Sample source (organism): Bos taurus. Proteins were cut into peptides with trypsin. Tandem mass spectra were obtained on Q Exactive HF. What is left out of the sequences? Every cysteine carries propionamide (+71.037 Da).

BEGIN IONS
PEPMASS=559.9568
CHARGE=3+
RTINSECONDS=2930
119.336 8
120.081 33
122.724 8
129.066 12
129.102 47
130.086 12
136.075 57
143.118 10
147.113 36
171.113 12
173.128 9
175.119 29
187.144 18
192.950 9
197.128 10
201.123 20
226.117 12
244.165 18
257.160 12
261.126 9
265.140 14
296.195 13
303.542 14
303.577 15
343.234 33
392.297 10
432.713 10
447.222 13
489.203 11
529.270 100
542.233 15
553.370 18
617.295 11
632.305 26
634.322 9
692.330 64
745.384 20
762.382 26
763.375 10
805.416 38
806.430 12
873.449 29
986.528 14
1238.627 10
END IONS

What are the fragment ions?
175.119 is y1 +R; 529.270 is y4 +PQE; 265.140 is y4(2+); 692.330 is y5 +Y; 805.416 is y6 +I; 129.066 is b2 +AG; 257.160 is b3 +K; 632.305 is b6 +PYD; 745.384 is b7 +L; 873.449 is b8 +Q; 986.528 is b9 +I; 120.081 is b3-H2O(2+); 226.117 is internal PQ; 617.295 is internal PYDLQ; 136.075 is Imm-Y

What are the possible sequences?
AGKPYDLQIYPQER - secure, 99%

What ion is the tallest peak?
Ion: y4. m/z: 529.270. Corresponds to the last 4 residues (PQER), charge 1+.

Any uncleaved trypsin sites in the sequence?
Zero.

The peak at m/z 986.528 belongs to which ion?
m/z 986.528 represents b9, namely the first 9 residues (AGKPYDLQI), charge 1+.

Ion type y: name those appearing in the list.
y1, y4, y5 and y6.